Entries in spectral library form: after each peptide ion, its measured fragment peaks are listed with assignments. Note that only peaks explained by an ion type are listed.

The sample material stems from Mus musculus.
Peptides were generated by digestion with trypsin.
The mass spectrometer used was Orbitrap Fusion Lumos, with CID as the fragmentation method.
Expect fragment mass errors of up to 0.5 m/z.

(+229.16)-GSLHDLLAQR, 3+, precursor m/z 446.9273
[175.11, 47] = y(1)
[303.12, 37] = y(2)
[312.75, 235] = b(4)^2+
[370.25, 999] = b(5)^2+
[374.21, 209] = y(3)
[375.27, 46] = y(3) iso1
[426.88, 595] = y(7)^2+ or b(6)^2+
[441.01, 220] = prec-H2O^3+
[459.33, 53] = a(3)
[487.37, 736] = y(4) or b(3)
[600.49, 227] = y(5)
[601.42, 62] = y(5) iso1
[715.44, 306] = y(6)
[716.42, 87] = y(6) iso1
Assignment confidence: confident

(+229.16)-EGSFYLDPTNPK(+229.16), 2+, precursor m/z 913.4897
[376.29, 45] = y(1)
[473.34, 191] = y(2)
[474.21, 21] = y(2) iso1
[503.24, 21] = b(3)
[587.41, 33] = y(3)
[622.34, 25] = a(4)
[650.32, 54] = b(4)
[688.43, 18] = y(4)
[767.57, 30] = y(5)-H2O
[785.53, 761] = y(5)
[786.50, 99] = y(5) iso1
[813.50, 83] = b(5)
[900.53, 43] = y(6)
[901.58, 28] = y(6) iso1
[904.72, 31] = prec-H2O^2+
[926.52, 54] = b(6)
[1013.61, 33] = y(7)
[1041.58, 999] = b(7)
[1042.55, 159] = b(7) iso1
[1176.71, 41] = y(8)
[1239.67, 27] = b(9)
[1323.72, 29] = y(9)
[1353.70, 130] = b(10)
[1354.62, 30] = b(10) iso1
[1467.83, 25] = y(11)
Assignment confidence: confident

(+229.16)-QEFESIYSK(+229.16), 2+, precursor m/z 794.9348
[358.27, 305] = b(1)
[376.31, 509] = y(1)
[463.29, 257] = y(2)
[487.31, 298] = b(2)
[626.44, 754] = y(3)
[739.53, 265] = y(4)
[786.03, 999] = prec-H2O^2+
[826.59, 653] = y(5)
[850.51, 416] = b(5)
[945.49, 227] = b(6)-H2O
[955.63, 343] = y(6)
[963.61, 456] = b(6)
[1102.67, 572] = y(7)
[1126.70, 252] = b(7)
[1213.65, 362] = b(8)
[1231.68, 592] = y(8)
Assignment confidence: confident

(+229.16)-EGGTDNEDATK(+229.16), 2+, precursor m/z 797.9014
[359.27, 124] = b(1)
[376.22, 172] = y(1)
[416.23, 68] = b(2)
[477.37, 117] = y(2)
[548.34, 932] = y(3)
[549.40, 93] = y(3) iso1
[574.27, 62] = b(4)
[663.36, 427] = y(4)
[689.43, 983] = b(5)
[690.39, 75] = b(5) iso1
[774.52, 100] = y(5)-H2O
[789.07, 639] = prec-H2O^2+
[906.44, 677] = y(6)
[907.49, 101] = y(6) iso1
[932.42, 297] = b(7)
[1021.54, 65] = y(7)
[1047.50, 999] = b(8)
[1048.51, 147] = b(8) iso1
[1118.53, 82] = b(9)
[1122.58, 60] = y(8)
[1162.50, 60] = y(9)-NH3
[1219.58, 102] = b(10)
[1236.64, 281] = y(10)
[1237.56, 87] = y(10) iso1
Assignment confidence: confident